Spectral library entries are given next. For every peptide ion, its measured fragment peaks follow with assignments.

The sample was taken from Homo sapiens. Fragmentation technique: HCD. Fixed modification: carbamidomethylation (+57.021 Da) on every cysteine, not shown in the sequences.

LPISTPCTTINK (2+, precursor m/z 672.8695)
101.072 11
110.072 6
115.088 9
120.082 8
129.103 30 y1-H2O
130.087 11 y1-NH3
133.044 6 imm. C(cam)
134.028 6
136.077 9
147.114 19 y1
157.098 6
171.078 7
175.120 16
183.150 100 a2
185.166 5
197.130 5 internal TI-H2O
199.182 7
201.125 20 internal IS
204.081 6
211.146 90 b2
215.050 7
215.140 6 internal TI
226.120 15
228.099 11
229.120 8
232.077 7
244.131 7 y2-NH3
248.072 6
258.091 6 internal PC
261.158 20 y2
280.168 9 internal PIS-H2O
298.178 13 internal PIS
319.109 8
324.231 13 b3
342.131 5
357.179 10
359.161 7
363.204 6
374.242 5 y3
381.216 12
393.252 5 b4-H2O
399.228 8 internal PIST
411.264 6 b4
417.215 5 y7 2+
442.177 6
460.189 5 internal TPCT
475.290 5 y4
494.300 7 b5-H2O
499.304 6
550.763 5
576.344 5 y5
616.326 21 y11 2+
616.827 21 y11 2+ 13C
636.364 5
747.869 5
749.331 11
797.402 6
833.424 56 y7
877.390 12
928.484 5
934.474 13 y8
990.474 11
1021.505 52 y9
1134.590 19 y10
ID confidence: confident

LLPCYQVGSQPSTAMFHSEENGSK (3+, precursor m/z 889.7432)
199.180 21 a2
227.175 4 b2
230.094 21
235.107 6
251.149 5
258.090 48
263.102 11
296.105 4
330.144 6
365.215 5
421.153 16 internal PCY
444.194 4 y8 2+
452.160 5 internal CYQ
528.210 15
534.255 4 y5
544.296 4
549.209 26 internal PCYQ
648.282 24 internal PCYQV
658.849 9
675.272 5
706.339 4
706.840 10
707.332 6
750.323 21 y7
752.829 5 y14-NH3 2+
761.331 35 y14 2+
764.354 4
781.409 4
807.391 13
807.880 6
808.679 5
809.024 10
809.343 6
814.352 65 y22 3+
814.830 4
816.855 11 y15-NH3 2+
858.933 10
887.384 23 y8
892.420 100
897.386 32 y17 2+
897.888 38 y17 2+ 13C
920.386 15
937.915 5 y18-H2O 2+
939.476 12
946.922 12 y18 2+
947.428 25 y18 2+ 13C
1002.451 5 y19-NH3 2+
1002.946 10 y19-NH3 2+ 13C
1010.953 4 y19 2+
1011.451 11
1034.451 17 y9
1041.542 10
1092.485 20 y20 2+
1165.502 12 y10
1172.539 5
1221.029 12 y22 2+
1236.535 10 y11
1238.549 5
1254.580 34
1300.631 9
1337.576 9 y12
1389.688 11
1521.658 38 y14
1528.744 5
ID confidence: confident